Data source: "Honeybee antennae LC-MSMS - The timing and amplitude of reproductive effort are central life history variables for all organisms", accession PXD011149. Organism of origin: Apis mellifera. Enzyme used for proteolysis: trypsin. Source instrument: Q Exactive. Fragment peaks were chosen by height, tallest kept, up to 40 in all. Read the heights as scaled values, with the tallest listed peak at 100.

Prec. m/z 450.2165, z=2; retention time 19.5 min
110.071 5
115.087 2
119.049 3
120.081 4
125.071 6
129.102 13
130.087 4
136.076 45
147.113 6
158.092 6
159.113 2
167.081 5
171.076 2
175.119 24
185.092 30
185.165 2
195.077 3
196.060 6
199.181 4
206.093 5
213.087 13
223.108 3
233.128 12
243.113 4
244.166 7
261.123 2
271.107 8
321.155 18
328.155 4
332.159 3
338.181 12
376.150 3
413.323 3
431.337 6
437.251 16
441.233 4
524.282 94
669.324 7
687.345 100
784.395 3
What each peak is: 175.119 y1; 338.181 y2; 437.251 y3; 524.282 y4; 687.345 y5; 784.395 y6; 213.087 b2; 376.150 b3; 158.092 y1-NH3; 321.155 y2-NH3; 195.077 b2-H2O; 185.092 a2; 233.128 int. PY-CO; 261.123 int. PY; 136.076 imm. Y
Peptide matches:
* DPYSVYR (confidence 0.99)
PTMs: none | Molecular formula: C41H58N10O13 | Monoisotopic mass: 898.4185 Da | Explained intensity: 76% | Cleavages seen: 6 of 6 | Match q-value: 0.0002 | Precursor neutral mass: 898.418 Da